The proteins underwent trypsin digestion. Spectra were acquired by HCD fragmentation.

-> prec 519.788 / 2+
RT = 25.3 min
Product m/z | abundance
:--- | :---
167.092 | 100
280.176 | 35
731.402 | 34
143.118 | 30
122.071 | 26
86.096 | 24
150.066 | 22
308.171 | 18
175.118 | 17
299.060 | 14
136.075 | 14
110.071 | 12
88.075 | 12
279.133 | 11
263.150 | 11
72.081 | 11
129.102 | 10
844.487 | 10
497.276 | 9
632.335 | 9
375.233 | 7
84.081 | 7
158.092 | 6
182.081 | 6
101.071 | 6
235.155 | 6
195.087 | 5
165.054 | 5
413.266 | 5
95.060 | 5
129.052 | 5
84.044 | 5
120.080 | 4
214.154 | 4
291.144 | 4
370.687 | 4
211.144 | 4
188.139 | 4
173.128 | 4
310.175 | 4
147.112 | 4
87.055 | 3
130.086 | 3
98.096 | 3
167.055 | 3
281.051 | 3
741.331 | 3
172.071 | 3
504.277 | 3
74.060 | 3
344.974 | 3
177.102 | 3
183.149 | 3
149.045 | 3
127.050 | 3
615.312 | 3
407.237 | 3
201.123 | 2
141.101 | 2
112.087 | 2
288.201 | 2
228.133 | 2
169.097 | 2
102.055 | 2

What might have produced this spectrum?
1. GHLAREEVK (confident)

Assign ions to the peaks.
72.08 Imm-V, 84.04 Imm-E-H2O, 84.08 Imm-K-NH3, 86.10 Imm-L/I, 102.06 Imm-E, 110.07 Imm-H, 112.09 Imm-R-NH3, 129.10 y_1-H2O, 130.09 y_1-NH3, 147.11 y_1, 167.09 a_2, 195.09 b_2, 280.18 a_3, 308.17 b_3, 731.40 y_6, 844.49 y_7

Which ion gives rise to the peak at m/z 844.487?
The m/z 844.487 peak is y_7, meaning the last 7 residues (LAREEVK), charge 1+.

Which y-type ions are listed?
y1, y6 and y7.